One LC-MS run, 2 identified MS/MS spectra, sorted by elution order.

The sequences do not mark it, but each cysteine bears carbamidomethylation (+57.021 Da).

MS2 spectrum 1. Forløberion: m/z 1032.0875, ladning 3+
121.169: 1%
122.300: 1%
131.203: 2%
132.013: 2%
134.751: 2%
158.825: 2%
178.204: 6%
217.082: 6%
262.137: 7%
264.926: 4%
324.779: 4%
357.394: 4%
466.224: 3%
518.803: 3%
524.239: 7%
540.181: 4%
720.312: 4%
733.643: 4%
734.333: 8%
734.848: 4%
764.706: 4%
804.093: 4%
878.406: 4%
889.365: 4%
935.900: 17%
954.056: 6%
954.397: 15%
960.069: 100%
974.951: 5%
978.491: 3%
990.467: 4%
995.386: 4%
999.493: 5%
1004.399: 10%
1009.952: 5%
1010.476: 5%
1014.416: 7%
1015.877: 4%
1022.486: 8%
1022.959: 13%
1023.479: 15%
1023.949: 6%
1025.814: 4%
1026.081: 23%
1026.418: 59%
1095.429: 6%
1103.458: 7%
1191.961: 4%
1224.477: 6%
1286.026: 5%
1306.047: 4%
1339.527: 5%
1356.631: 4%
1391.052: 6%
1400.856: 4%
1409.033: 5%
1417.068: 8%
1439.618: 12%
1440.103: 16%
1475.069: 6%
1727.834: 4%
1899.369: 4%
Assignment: SEPGNKVGHSNTGSDSNSDGYDSYDFDDK [0.90]
Chemical formula: C126H180N36O56; Explained intensity: 51%; Cleavages seen: 8 of 28; Residues the ladder does not order: S1-E2, P3-V7, G8-D15, S16-D19, G20-Y21, S23-D25, F26-D27, D28-K29
Labelled peaks:
b2	217.082
y4	524.239
b15^2	734.333
y7	889.365
b19^2	935.900
y27^3	960.069
y8	1004.399
prec-H2O^3	1026.081
prec-NH3^3	1026.418
b22^2	1103.458
y22^2	1191.961
y10	1224.477
b25^2	1286.026
b27^2	1417.068

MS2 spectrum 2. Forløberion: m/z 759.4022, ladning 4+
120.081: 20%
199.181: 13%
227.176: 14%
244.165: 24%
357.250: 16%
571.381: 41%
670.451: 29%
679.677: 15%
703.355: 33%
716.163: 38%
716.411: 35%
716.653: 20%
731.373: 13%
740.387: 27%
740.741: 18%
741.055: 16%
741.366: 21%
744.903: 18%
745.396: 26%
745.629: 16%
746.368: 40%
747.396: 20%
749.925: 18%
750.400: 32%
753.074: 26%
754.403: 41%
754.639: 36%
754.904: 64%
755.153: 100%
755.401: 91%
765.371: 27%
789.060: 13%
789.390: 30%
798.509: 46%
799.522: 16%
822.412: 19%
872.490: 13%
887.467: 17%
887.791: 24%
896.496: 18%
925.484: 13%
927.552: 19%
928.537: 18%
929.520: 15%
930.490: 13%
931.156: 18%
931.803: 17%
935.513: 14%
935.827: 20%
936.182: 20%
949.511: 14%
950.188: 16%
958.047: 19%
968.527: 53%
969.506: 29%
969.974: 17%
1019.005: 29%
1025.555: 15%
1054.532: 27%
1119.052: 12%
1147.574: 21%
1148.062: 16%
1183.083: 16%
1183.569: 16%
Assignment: MGSDSWGSKIAPVLHLEEVAEGAVTILPK [0.90]
Chemical formula: C136H220N34O42S; Explained intensity: 51%; Cleavages seen: 11 of 28; Residues the ladder does not order: S3-A11, P12-V19, T25-I26, P28-K29
Labelled peaks:
int IL-CO	199.181
int IL	227.176
y2	244.165
y3	357.250
y5	571.381
y6	670.451
b19^3	679.677
b20^3	703.355
b21^3	746.368
prec-H2O^4	754.904
prec-NH3^4	755.153
prec-NH3^4 M+1	755.401
b22^3	765.371
b23^3	789.060
b23^3 M+1	789.390
y8	798.509
y9	927.552
b27^3	931.156
y27^3	949.511
y18^2	958.047
y28^3	968.527
b19^2	1019.005
b20^2	1054.532
b21^2	1119.052
b22^2	1147.574
b23^2	1183.083

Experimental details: Conditions of this sample: run type: standard. Fragmentation | HCD. Source: synthetic peptides.